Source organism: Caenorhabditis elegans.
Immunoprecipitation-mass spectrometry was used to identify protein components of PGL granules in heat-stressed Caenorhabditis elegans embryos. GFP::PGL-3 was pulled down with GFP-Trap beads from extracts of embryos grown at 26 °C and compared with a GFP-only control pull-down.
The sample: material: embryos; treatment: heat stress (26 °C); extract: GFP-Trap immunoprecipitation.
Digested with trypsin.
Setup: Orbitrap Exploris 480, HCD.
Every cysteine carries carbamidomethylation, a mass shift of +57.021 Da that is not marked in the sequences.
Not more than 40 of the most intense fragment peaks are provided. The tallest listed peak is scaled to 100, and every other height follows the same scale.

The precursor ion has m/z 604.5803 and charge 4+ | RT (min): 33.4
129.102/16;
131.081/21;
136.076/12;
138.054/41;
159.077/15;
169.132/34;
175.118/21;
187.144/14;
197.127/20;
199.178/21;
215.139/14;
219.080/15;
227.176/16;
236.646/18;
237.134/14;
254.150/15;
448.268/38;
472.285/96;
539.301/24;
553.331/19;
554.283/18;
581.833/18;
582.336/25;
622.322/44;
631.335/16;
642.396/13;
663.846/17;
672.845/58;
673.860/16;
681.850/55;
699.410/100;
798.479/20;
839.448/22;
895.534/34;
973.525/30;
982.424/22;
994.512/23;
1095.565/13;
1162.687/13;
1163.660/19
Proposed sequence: SAPPVARPPSTPSSSTPVGAVPVTR
Reliability: 0.90
Also possible: none
Modifications: none | Formula: C105H175N31O34 | Monoisotopic mass: 2414.2918 Da | Precursor mass error: +0.1 ppm | Protein match: Dihydrolipoyllysine-residue succinyltransferase component of 2-oxoglutarate dehydrogenase complex, mitochondrial (dlst-1, O45148) | Residues: 191-215 | Taxon: Caenorhabditis elegans | Residues the ladder does not order: S1-A2, P3-T16, A20-V21, P22-T24
Peak labels: {"a2": 131.081, "b2": 159.077, "y1": 175.118, "y4^2": 236.646, "internal PVG": 254.150, "y9^2": 448.268, "y4": 472.285, "y6": 642.396, "y7": 699.410, "y8": 798.479, "y9": 895.534, "y20-18^2": 973.525}